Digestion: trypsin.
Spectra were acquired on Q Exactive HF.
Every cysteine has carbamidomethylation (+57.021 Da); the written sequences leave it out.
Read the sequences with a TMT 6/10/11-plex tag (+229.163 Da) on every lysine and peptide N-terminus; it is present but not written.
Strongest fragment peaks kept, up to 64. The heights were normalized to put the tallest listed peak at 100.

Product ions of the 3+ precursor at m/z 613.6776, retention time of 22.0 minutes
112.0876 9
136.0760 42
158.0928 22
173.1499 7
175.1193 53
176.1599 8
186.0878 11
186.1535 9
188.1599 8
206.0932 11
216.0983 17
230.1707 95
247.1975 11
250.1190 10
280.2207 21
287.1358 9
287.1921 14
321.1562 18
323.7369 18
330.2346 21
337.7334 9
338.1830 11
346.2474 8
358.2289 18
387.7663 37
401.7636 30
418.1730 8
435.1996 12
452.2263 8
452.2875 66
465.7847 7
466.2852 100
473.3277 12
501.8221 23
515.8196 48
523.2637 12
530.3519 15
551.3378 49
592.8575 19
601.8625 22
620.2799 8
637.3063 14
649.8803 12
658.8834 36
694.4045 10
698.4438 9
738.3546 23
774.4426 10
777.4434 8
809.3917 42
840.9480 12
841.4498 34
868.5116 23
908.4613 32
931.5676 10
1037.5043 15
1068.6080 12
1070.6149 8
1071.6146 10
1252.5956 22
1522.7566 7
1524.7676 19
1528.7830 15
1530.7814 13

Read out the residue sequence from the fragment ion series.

Neutral precursor mass: 1838.011 Da, from m/z 613.6776 at charge 3+.

y ladder as read from the C-terminus, with water plus a proton (19.018) as the base:
y1 175.1193: +156.1015 = R
y2 338.1830: +163.0637 = Y
y3 452.2263: +114.0433 = N
y4 523.2637: +71.0374 = A
y5 637.3063: +114.0426 = N
y6 738.3546: +101.0483 = T
y7 809.3917: +71.0371 = A
y8 908.4613: +99.0696 = V
y9 1037.5043: +129.0430 = E
y11 1252.5956: +215.0913 = possibly N + T, or Q + S (order not shown)
From the final y ion to the whole peptide (MH+): 586.42 = K(+229.16) with the terminal +229.16

These singly charged ions give only part of the sequence: K{215.0913}EVATNANYR.

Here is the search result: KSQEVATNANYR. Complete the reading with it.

- SQ: calculated 215.091, observed 215.0913
The whole peptide comes to 1838.005 Da, against 1838.011 measured.

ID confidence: 0.99
Ions assigned: 112.0876 R-NH3 immonium, 136.0760 Y immonium, 158.0928 y1-NH3, 175.1193 y1, 186.0878 int(NA), 216.0983 int(SQ), 230.1707 tag ion, 287.1358 int(ATN), 321.1562 y2-NH3, 337.7334 b2 2+, 338.1830 y2, 401.7636 b3 2+, 435.1996 y3-NH3, 452.2263 y3, 466.2852 b4 2+, 515.8196 b5 2+, 523.2637 y4, 551.3378 b6 2+, 592.8575 b7-H2O 2+, 601.8625 b7 2+, 620.2799 y5-NH3, 637.3063 y5, 649.8803 b8-H2O 2+, 658.8834 b8 2+, 694.4045 b9 2+, 738.3546 y6, 809.3917 y7, 908.4613 y8, 931.5676 b4, 1037.5043 y9, 1252.5956 y11